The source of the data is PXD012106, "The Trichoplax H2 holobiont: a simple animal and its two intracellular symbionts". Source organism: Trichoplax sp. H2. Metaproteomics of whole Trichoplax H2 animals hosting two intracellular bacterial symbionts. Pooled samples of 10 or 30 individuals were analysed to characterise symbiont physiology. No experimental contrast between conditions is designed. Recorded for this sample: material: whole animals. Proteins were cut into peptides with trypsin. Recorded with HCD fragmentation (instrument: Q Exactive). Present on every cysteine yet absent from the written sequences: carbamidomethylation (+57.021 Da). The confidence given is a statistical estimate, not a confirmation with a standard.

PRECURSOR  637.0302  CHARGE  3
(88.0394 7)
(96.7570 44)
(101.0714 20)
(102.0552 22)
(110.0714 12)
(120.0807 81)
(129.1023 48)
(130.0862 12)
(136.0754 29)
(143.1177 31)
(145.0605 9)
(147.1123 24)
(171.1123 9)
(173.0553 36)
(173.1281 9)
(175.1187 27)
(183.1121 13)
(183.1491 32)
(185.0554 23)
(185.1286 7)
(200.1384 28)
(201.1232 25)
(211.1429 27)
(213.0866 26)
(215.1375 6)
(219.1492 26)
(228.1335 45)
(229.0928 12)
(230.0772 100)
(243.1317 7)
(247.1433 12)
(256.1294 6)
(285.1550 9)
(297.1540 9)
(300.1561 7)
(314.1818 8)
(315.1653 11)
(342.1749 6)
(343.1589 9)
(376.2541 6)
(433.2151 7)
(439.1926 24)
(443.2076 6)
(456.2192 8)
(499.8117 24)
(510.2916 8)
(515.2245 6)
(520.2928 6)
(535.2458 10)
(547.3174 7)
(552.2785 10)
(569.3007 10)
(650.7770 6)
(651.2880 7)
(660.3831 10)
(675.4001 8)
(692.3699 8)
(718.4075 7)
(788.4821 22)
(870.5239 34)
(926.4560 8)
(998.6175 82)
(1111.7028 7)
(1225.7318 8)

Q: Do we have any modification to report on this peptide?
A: The answer is no.

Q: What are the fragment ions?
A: {"a1": 88.0394, "y1-18": 129.1023, "y1-17": 130.0862, "a2": 145.0605, "y1": 147.1123, "b2": 173.0553, "internal GGL": 228.1335, "internal GGN": 229.0928, "b3": 230.0772, "internal GNL": 285.1550, "internal LAD": 300.1561, "a4": 315.1653, "internal NLN": 342.1749, "b4": 343.1589, "y3": 376.2541, "b6-18": 439.1926, "y9^2": 499.8117, "internal PLLAD": 510.2916, "y6": 675.4001, "y7": 788.4821, "y9": 998.6175, "y10": 1111.7028, "y11": 1225.7318}

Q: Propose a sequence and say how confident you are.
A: DGGLGGNLNIPLLADITKK
ID confidence: confident
Runners-up: none in contention

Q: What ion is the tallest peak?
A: At m/z 230.0772: b3, corresponding to the first 3 residues (DGG), charge 1+.